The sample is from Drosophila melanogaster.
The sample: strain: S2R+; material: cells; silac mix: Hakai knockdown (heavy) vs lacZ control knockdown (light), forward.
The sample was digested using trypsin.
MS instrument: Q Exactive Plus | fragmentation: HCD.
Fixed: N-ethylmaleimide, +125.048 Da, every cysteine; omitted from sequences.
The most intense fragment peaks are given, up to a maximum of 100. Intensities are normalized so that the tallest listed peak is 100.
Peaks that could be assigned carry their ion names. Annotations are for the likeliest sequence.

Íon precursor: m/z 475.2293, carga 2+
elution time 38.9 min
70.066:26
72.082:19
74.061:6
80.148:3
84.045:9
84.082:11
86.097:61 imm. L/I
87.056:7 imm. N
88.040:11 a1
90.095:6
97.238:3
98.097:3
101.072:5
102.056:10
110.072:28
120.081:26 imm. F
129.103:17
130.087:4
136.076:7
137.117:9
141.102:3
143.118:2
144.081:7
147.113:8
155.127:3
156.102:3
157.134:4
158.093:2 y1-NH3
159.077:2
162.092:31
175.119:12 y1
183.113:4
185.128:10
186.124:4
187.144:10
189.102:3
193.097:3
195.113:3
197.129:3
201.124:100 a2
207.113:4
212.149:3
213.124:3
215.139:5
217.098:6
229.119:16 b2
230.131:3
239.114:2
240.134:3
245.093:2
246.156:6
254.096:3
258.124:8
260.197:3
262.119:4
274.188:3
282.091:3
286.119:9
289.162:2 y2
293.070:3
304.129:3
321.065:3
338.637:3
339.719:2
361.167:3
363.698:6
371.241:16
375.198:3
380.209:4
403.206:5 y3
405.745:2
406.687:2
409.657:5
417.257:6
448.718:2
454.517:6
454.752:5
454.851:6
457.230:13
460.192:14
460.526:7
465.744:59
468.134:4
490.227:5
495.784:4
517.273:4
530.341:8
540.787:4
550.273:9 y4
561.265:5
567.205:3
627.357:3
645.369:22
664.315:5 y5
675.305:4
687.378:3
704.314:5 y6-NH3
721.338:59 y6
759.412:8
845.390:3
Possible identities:
1. DIGNFNNR, 0.99
Chemical formula: C39H60N14O14
Theoretical neutral mass: 948.4413 Da
Precursor error: +2.8 ppm
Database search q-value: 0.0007
Protein match: LD23647p (Dmel\CG5787, Q9VK59)
Protein's organism: Drosophila melanogaster
Observed mass: 948.444 Da
Order not shown by the fragments: D1-I2